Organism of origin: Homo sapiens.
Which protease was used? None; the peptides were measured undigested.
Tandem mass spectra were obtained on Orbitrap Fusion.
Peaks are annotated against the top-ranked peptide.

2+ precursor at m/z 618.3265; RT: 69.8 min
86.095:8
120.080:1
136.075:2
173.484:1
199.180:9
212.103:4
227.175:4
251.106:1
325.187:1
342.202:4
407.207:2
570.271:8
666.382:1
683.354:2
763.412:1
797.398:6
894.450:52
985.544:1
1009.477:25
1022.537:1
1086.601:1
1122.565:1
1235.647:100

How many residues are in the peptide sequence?
Number of residues: 10.

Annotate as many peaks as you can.
251.106: y2+ +TM
407.207: y3+ +R
570.271: y4+ +Y
683.354: y5+ +I
797.398: y6+ +N
894.450: y7+ +P
1009.477: y8+ +D
1122.565: y9+ +L
227.175: b2+ +LL
342.202: b3+ +D
666.382: b6+ +PNI
985.544: b8+ +YR
1086.601: b9+ +T
199.180: a2+
1235.647: precursor+
212.103: internal-PN
325.187: internal-PNI
86.095: immonium L/I
136.075: immonium Y

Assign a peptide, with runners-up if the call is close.
LLDPNIYRTM
Conf.: 99%

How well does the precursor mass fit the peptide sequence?
The calculated value is m/z 618.3263, and the resulting error is +0.4 ppm.

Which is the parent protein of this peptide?
Zinc finger protein AEBP2 (AEBP2, Q6ZN18), residues 487 to 496.

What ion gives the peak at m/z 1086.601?
m/z 1086.601, ion b9+, the first 9 residues (LLDPNIYRT), charge 1+.

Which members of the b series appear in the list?
b2, b3, b6, b8 and b9.